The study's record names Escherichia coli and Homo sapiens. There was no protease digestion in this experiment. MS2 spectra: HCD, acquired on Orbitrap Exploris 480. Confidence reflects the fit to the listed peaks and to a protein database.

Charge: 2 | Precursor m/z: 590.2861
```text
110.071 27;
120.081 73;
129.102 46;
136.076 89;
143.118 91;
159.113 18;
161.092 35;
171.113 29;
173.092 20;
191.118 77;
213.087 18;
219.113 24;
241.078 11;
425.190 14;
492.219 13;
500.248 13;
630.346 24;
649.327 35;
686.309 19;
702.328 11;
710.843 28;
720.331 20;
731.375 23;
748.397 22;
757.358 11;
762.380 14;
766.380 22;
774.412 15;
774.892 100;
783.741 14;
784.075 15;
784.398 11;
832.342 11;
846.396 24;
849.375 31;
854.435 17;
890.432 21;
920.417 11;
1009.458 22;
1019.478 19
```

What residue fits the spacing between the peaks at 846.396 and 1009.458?
Delta = 163.062; match: tyrosine (Y) (residue mass 163.063).

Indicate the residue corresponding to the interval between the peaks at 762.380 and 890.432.
With a residue mass of 128.059, glutamine (Q) matches the gap of 128.052.

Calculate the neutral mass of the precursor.
1178.558 Da. Working: subtract the proton mass 1.00728 from the m/z, then multiply by 2.

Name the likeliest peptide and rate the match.
GLYGKDQQEAA, probability 99%

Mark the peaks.
143.12 a(2)+, 136.08 Y immonium, 161.09 y(2)+, 171.11 b(2)+, 846.40 y(8)+, 1009.46 y(9)+, 890.43 b(8)+, 1019.48 b(9)+, 762.38 b(7)+, 500.25 int KDQQ

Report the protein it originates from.
Glutathione S-transferase P (GSTP1, P09211, Homo sapiens), residues 78 to 88.

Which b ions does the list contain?
b2, b7, b8 and b9.